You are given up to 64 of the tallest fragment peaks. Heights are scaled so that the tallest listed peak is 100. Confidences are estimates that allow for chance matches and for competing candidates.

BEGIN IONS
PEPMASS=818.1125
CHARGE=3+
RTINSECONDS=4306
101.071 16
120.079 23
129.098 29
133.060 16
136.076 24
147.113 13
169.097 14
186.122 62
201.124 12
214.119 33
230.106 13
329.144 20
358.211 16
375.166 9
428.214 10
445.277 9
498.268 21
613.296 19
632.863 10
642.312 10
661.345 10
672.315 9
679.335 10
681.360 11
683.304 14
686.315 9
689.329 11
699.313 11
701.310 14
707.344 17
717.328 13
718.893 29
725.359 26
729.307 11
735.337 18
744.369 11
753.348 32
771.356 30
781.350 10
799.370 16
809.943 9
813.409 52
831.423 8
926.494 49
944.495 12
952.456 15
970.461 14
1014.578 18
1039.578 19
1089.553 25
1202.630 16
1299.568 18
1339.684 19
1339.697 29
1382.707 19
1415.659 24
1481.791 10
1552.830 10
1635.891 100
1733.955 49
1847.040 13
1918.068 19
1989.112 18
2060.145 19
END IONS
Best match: YTQAAALPALIHILQNSTNDGIK
Assignment confidence: 85%
Mods: none
Molecular formula: C109H178N30O34
Calculated mass: 2451.3122 Da
Explained intensity: 24%
Backbone bonds with an ion: 9 of 22
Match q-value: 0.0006
Cleavage: one end was not made by the enzyme
Peaks accounted for:
- 101.07: immonium Q
- 136.08: immonium Y
- 147.11: y1
- 214.12: internal AAA
- 375.17: b3-H2O
- 661.35: y12-H2O²⁺
- 809.94: y15-H2O²⁺
- 1089.55: y10
- 1202.63: y11
- 1339.70: y12
- 1733.96: y16
- 1847.04: y17
- 1918.07: y18
- 1989.11: y19
- 2060.15: y20

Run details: Protein digestion was performed with trypsin.